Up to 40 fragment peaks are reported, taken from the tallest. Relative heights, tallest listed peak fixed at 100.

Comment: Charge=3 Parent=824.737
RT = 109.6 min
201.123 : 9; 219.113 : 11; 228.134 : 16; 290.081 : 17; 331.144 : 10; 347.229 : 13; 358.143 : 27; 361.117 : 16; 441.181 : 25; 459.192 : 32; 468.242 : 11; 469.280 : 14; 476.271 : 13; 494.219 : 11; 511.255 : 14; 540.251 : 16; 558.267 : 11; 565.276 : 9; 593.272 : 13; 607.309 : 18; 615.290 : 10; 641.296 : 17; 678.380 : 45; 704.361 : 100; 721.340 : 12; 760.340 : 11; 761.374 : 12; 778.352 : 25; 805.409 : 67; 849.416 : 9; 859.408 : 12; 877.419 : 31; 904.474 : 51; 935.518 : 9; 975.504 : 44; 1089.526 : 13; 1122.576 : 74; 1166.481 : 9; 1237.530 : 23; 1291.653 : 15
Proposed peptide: VYC(cam)GLGAGVC(cam)EAIFAVTPMETVK
Confidence: almost certain, 99%
Mods: carbamidomethylation on C3 and carbamidomethylation on C10
Intensity explained: 74%
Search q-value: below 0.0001
Residues whose order the peaks leave open: V1-L5, G6-A7, C10-E11, T21-K23
Matched peaks: 347.229 = y3, 476.271 = y4, 607.309 = y5, 704.361 = y6, 805.409 = y7, 904.474 = y8, 975.504 = y9, 1122.576 = y10, 593.272 = b5, 721.340 = b7, 778.352 = b8, 877.419 = b9, 1166.481 = b11, 1237.530 = b12, 760.340 = b8-H2O, 859.408 = b9-H2O, 565.276 = a5, 201.123 = VT internal, 219.113 = FA internal, 228.134 = GLG internal, 290.081 = C(cam)E internal, 331.144 = C(cam)GL internal, 358.143 = PME internal, 361.117 = C(cam)EA internal, 459.192 = TPME internal

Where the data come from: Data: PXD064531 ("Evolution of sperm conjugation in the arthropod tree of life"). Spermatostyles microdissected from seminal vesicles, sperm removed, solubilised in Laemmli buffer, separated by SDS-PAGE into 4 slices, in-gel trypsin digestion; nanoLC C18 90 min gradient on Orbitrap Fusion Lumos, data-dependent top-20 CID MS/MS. Conditions of this sample: organism: Cuerna striata; material: spermatostyles (pooled from several males); extract: SDS-PAGE gel slice, in-gel tryptic digest; fraction: gel slice 3. Proteolytic enzyme: trypsin. For these measurements the instrument was Orbitrap Fusion Lumos.